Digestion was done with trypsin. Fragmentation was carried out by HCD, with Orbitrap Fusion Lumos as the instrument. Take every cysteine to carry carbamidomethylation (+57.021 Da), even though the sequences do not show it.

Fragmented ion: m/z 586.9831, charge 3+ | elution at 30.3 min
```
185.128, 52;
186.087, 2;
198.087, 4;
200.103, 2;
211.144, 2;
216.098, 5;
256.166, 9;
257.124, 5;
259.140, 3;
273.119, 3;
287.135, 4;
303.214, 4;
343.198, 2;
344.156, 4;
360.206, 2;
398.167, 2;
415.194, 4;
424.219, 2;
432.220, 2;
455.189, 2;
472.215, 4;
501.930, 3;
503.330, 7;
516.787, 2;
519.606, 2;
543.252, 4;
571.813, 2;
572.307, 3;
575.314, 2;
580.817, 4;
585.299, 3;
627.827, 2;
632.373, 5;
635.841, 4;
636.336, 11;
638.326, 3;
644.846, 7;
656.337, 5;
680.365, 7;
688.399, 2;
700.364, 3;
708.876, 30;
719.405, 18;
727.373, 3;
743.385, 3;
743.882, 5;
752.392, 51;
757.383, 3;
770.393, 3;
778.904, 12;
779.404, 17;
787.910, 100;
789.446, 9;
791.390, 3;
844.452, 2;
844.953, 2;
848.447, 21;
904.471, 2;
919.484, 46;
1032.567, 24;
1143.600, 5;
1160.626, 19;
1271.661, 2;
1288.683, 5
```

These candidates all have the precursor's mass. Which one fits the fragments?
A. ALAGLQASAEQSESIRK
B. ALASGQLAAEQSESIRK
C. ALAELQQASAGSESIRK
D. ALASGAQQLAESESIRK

Selected: D, ALASGAQQLAESESIRK.

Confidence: near certain
Marked peaks: 185.128 is b2; 198.087 is internal-ASG-H2O; 200.103 is internal-AQ; 216.098 is internal-ASG; 256.166 is b3; 257.124 is internal-QQ; 287.135 is internal-ASGA; 303.214 is y2; 343.198 is b4; 344.156 is internal-SGAQ; 360.206 is y6++; 501.930 is y14+++; 503.330 is y4; 516.787 is y9++; 571.813 is y10-H2O++; 572.307 is y10-NH3++; 580.817 is y10++; 632.373 is y5; 635.841 is y11-H2O++; 636.336 is y11-NH3++; 644.846 is y11++; 680.365 is y12++; 700.364 is y13-NH3++; 708.876 is y13++; 719.405 is y6; 727.373 is b8; 743.385 is y14-H2O++; 743.882 is y14-NH3++; 752.392 is y14++; 778.904 is y15-H2O++; 779.404 is y15-NH3++; 787.910 is y15++; 844.452 is y16++; 844.953 is y16++ isotope; 848.447 is y7; 919.484 is y8; 1032.567 is y9; 1143.600 is y10-NH3; 1160.626 is y10; 1271.661 is y11-NH3; 1288.683 is y11
Further peaks fit a co-eluting peptide: SANITIANSVGK/2 at m/z 587.83, with 273.119 is b3; 575.314 is y6; 688.399 is y7; 789.446 is y8